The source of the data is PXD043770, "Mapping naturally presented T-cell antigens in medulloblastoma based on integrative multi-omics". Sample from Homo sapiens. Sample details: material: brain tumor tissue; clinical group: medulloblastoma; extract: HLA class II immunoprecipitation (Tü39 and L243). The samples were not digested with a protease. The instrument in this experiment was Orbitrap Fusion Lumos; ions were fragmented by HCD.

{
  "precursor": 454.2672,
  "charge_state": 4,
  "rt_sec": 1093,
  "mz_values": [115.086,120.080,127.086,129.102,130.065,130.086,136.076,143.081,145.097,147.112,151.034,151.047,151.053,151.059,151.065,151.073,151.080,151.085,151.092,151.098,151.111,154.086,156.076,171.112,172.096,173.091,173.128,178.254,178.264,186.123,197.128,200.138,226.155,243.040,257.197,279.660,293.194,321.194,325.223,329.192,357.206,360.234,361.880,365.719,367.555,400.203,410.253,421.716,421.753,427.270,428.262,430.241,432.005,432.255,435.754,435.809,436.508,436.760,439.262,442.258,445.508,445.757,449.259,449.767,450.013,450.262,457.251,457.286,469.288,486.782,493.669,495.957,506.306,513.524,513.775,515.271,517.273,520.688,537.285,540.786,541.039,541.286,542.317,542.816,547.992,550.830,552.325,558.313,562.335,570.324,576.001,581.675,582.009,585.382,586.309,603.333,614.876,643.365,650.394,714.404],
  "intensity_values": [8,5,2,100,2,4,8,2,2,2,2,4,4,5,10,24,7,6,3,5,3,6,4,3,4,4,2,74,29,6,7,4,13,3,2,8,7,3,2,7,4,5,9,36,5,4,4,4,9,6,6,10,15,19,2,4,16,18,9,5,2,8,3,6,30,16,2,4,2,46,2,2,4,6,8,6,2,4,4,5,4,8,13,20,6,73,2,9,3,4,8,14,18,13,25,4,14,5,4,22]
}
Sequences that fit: {"ATRWAKKIEARERKA": "very high"}
Modified residues: none
Mass error: -2.1 ppm
Explained intensity: 44%
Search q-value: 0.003
Protein match: Large ribosomal subunit protein eL14 (RPL14, P50914)
Taxon: Homo sapiens
Stretches of unproven order: A10-A15
Peak identities: y9++ at 550.830; y8++ at 486.782; y6++ at 365.719; precursor-NH3++++ at 450.013; b5 at 586.309; b6 at 714.404; b9++ at 542.816; y14+++ M+1 at 582.009; y14++++ M+1 at 436.760; precursor-NH3++++ M+1 at 450.262; y14++++ at 436.508; y14+++ at 581.675; y10++ at 614.876; y9-NH3++ at 542.317; y7++ at 430.241; a5 at 558.313; b7++ at 421.753; b3 at 329.192; precursor-H2O++++ at 449.767; b4 at 515.271; y13+++ at 547.992; y9+++ at 367.555; y10+++ at 410.253; b2 at 173.091; y6-NH3++ at 357.206; y2-H2O at 200.138; y11++ at 650.394; y5-H2O++ at 321.194; b8-H2O++ at 469.288; y12+++ at 495.957; a2 at 145.097